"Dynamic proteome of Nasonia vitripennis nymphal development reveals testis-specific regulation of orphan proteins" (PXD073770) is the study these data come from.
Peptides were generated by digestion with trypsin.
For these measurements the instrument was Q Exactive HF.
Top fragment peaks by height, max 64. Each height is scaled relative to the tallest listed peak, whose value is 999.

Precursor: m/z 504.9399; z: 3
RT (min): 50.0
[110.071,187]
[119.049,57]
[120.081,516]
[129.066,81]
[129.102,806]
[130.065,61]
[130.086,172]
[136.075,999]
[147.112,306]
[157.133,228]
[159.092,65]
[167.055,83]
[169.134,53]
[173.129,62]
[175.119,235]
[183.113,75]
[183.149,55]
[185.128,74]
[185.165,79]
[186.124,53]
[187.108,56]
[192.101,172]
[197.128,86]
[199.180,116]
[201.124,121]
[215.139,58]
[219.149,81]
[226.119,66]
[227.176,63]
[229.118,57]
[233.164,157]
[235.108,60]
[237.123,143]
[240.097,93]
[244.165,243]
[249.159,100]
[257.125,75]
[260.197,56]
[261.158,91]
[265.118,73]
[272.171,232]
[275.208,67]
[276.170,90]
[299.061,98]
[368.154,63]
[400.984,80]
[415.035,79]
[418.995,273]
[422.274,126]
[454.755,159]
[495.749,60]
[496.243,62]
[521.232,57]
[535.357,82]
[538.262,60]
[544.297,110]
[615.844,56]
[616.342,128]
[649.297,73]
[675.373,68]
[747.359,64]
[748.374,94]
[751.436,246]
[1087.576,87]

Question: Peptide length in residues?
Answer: It has 12 residues.

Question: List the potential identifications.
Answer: YTQQQLSEIFKK
Estimated probability: 99%
Not ruled out: none found

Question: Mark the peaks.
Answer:
| m/z | ion |
|---|---|
| 136.075 | imm. Y |
| 129.102 | y1-H2O |
| 120.081 | imm. F |
| 147.112 | y1 |
| 751.436 | y6 |
| 130.086 | y1-NH3 |
| 237.123 | a2 |
| 616.342 | y10-NH3++ |
| 422.274 | y3 |
| 535.357 | y4 |
| 649.297 | b5 |
| 265.118 | b2 |
| 675.373 | y11++ |
| 275.208 | y2 |
| 521.232 | b4 |
| 615.844 | y10-H2O++ |

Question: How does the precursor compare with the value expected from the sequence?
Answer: A theoretical m/z of 504.9401 puts the error at -0.3 ppm.

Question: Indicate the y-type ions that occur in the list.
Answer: y1, y2, y3, y4, y6 and y11.

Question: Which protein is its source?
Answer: TOG domain-containing protein (A0A7M7QK67), residues 1870 to 1881; number of other genes with the same peptide: 1.

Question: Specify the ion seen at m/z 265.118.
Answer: The ion observed at m/z 265.118 is b2. It represents the first 2 residues (YT), charge 1+.